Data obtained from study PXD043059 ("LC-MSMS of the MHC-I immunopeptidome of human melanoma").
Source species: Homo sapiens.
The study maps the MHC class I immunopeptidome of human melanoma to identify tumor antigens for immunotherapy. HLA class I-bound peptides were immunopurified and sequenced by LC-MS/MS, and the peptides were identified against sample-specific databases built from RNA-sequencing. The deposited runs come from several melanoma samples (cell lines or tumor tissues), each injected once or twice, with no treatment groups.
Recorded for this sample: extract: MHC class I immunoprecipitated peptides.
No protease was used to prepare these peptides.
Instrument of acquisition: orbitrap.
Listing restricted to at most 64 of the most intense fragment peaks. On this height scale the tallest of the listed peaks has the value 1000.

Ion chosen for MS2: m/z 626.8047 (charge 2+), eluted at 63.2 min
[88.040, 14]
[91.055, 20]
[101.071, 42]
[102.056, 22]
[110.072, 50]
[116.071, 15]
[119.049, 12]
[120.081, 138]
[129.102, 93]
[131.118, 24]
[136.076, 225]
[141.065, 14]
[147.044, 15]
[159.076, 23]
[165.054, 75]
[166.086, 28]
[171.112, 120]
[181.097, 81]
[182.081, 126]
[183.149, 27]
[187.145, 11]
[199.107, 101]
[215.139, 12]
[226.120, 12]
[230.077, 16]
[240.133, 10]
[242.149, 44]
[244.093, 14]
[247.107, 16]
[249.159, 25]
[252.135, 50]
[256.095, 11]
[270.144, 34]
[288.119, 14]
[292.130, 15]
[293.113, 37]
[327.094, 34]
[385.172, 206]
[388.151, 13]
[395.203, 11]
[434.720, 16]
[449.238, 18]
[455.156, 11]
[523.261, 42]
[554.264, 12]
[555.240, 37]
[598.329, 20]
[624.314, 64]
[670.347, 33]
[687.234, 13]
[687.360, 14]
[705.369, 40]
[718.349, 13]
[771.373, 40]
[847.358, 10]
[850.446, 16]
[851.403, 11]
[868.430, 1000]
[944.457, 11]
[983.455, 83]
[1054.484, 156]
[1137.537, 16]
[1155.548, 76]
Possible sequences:
1. PTADPFTGAGRY (prob. 0.99)
Mods: none; Calculated monoisotopic mass: 1251.5884 Da; Bonds covered: 9 of 11; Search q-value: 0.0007; Protein: Phospholipase A-2-activating protein (PLAA, Q9Y263); Organism: Homo sapiens
Peak annotations:
y1 182.081
y3 395.203
y5 523.261
y6 624.314
y7 771.373
y8 868.430
y8++ 434.720
y9 983.455
y10 1054.484
y11 1155.548
b2 199.107
b3 270.144
b4 385.172
y8-NH3 851.403
y11-H2O 1137.537
b2-H2O 181.097
b3-H2O 252.135
a2 171.112
a3 242.149
int. TG-H2O 141.065
int. TG 159.076
int. TAD 288.119
immonium D 88.040
immonium F 120.081
immonium Y 136.076